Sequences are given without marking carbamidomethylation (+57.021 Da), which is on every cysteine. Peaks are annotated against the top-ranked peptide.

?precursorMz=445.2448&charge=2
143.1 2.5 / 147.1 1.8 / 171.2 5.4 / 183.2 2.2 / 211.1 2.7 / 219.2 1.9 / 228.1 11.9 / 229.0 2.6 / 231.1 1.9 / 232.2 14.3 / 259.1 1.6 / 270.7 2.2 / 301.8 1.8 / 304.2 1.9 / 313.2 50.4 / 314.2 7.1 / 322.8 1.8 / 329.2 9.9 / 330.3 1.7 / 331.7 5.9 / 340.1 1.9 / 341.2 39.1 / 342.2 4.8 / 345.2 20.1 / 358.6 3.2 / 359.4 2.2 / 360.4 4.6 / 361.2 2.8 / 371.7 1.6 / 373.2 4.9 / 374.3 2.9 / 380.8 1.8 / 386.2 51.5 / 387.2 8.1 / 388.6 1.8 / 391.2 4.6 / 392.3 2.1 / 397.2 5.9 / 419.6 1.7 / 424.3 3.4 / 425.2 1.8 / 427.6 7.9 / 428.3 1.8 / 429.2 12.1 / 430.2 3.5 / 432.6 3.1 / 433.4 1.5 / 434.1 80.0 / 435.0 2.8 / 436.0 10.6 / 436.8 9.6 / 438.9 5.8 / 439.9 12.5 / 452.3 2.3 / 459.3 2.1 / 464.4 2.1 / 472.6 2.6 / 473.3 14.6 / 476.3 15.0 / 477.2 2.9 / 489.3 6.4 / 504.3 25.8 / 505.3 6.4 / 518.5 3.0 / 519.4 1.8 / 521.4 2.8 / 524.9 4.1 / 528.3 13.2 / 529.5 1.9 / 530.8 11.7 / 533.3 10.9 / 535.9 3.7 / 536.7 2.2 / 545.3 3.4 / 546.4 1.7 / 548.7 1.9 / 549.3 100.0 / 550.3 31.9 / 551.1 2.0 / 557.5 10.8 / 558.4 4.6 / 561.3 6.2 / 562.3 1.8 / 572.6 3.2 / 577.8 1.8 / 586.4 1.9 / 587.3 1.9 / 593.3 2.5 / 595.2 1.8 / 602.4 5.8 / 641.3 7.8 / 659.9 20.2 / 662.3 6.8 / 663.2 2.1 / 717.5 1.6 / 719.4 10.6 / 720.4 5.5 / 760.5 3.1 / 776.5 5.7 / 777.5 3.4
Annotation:
232.2	y2
329.2	y3
386.2	y4
549.3	y5
662.3	y6
719.4	y7
776.5	y8
171.2	b2
228.1	b3
341.2	b4
504.3	b5
561.3	b6
143.1	a2
313.2	a4
476.3	a5
533.3	a6
387.2	y4+i
505.3	b5+i
550.3	y5+i
562.3	b6+i
663.2	y6+i
720.4	y7+i
777.5	y8+i
Peptide candidates: {"LGGIYGPGR": "99%"}
Elemental formula: C40H64N12O11 | Backbone bonds with an ion: 7 of 8 | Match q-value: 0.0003 | Source protein: NAD-dependent epimerase/dehydratase domain-containing protein (CHLRE_14g628500v5, A0A2K3CYJ2) | Position in protein: 203-211 | Taxon: Chlamydomonas reinhardtii | Residues the ladder does not order: G8-R9

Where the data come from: The sample was sourced from Chlamydomonas reinhardtii. Sample details: run type: fraction series; strain: UTEX 2337 (cell wall-less); material: whole cells; extract: nuclear extract (CelLytic PN kit); method: size exclusion fractionation (BioSep-SEC-s4000), Orbitrap Fusion; fraction: 34. Proteins were digested with trypsin. Fragment m/z values are accurate only to about 0.5.